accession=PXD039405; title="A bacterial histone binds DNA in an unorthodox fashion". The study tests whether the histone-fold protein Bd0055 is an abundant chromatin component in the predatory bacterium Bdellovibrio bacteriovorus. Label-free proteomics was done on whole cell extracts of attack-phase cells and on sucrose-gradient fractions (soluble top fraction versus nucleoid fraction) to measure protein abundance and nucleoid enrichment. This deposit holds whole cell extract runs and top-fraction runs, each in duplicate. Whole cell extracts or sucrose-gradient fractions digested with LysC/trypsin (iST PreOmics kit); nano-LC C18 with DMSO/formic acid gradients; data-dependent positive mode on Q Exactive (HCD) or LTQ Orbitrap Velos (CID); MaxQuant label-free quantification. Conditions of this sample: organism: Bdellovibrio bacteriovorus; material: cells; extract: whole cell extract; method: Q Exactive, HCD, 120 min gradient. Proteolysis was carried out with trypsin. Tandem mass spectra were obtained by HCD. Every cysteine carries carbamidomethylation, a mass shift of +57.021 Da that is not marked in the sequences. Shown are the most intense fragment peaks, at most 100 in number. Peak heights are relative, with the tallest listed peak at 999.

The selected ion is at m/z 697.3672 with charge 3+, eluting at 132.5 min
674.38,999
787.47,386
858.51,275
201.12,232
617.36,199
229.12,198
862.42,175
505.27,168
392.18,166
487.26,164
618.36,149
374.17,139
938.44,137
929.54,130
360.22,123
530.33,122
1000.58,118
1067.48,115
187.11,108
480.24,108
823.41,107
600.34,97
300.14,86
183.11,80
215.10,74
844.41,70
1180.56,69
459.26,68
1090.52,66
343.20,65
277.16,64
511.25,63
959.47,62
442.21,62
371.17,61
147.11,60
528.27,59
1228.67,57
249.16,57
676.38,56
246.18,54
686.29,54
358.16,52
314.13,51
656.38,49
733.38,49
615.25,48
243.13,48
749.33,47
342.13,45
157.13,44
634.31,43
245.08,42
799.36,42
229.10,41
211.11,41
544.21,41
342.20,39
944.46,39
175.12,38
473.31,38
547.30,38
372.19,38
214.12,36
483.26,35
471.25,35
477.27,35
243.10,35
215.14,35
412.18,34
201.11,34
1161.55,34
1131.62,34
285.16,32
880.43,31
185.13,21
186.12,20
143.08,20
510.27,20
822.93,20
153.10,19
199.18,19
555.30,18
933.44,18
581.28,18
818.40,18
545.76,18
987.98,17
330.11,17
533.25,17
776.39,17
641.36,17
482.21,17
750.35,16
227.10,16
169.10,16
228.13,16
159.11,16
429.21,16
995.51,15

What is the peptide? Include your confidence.
EVYLIDEPMAAAIGSGLNVK [0.99]

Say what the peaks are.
{"internal-AA": 143.08, "y1": 147.11, "internal-AI-CO": 157.13, "internal-AI": 185.13, "internal-NV-CO": 186.12, "internal-PM-CO": 201.11, "a2": 201.12, "b2-H2O": 211.11, "internal-NV": 214.12, "internal-EP": 227.10, "internal-LN": 228.13, "internal-PM": 229.10, "b2": 229.12, "internal-DE": 245.08, "y2": 246.18, "internal-YL-CO": 249.16, "internal-YL": 277.16, "internal-GLN": 285.16, "internal-PMA": 300.14, "internal-DEP": 342.13, "internal-LID": 342.20, "y3-NH3": 343.20, "internal-IDE": 358.16, "y3": 360.22, "internal-PMAA": 371.17, "internal-SGLN": 372.19, "b3-H2O": 374.17, "b3": 392.18, "internal-PMAAA": 442.21, "internal-LIDE": 471.25, "y4": 473.31, "a4": 477.27, "b4-H2O": 487.26, "b4": 505.27, "y5": 530.33, "internal-PMAAAI": 555.30, "b5-H2O": 600.34, "y6": 617.36, "y7-H2O": 656.38, "y7": 674.38, "b6": 733.38, "y8": 787.47, "b7-H2O": 844.41, "y9": 858.51, "b7": 862.42, "y10": 929.54, "b8": 959.47, "y11": 1000.58, "b9": 1090.52, "y12": 1131.62, "b10": 1161.55, "y13": 1228.67}
Another precursor seems to contribute: DVLEDFEIQMR (2+, m/z 697.84): y1 175.12, b2 215.10, y4 547.30, y6 823.41, y7 938.44, y8 1067.48, y9 1180.56